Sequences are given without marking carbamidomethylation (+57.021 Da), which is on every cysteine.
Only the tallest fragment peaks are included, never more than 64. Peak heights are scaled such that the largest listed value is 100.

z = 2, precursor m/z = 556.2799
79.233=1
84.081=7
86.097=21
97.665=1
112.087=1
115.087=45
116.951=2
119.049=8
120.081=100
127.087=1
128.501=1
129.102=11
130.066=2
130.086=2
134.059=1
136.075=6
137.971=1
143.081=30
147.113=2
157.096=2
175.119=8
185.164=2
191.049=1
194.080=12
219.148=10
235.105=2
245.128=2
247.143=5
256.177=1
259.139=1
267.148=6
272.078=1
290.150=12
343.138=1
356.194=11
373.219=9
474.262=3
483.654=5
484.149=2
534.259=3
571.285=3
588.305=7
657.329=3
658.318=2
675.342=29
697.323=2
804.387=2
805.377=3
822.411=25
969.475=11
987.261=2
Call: (carb)-VFFSNTPTR
Confidence: 99%
Modified residues: carbamylation on the N-terminus
Calculated monoisotopic mass: 1110.5458 Da
Mass error: -0.5 ppm
Matched intensity: 70%
Cleavages seen: 7 of 8
What each peak is:
immonium R-17 112.087
a(1) 115.087
immonium F 120.081
b(1) 143.081
y(1) 175.119
y(2)-17 259.139
b(2) 290.150
y(3)-17 356.194
y(3) 373.219
y(4) 474.262
y(5)-17 571.285
y(5) 588.305
y(6)-18 657.329
y(6)-17 658.318
y(6) 675.342
y(7)-17 805.377
y(7) 822.411
y(8) 969.475

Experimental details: Sample organism: Homo sapiens. Recorded for this sample: material: lung tissue; clinical group: adjacent non-tumor lung; method: label-free LC-MS/MS, Q Exactive, basic reversed-phase fractionation; fraction: bRPLC fraction 01. Ion dissociation was performed by HCD.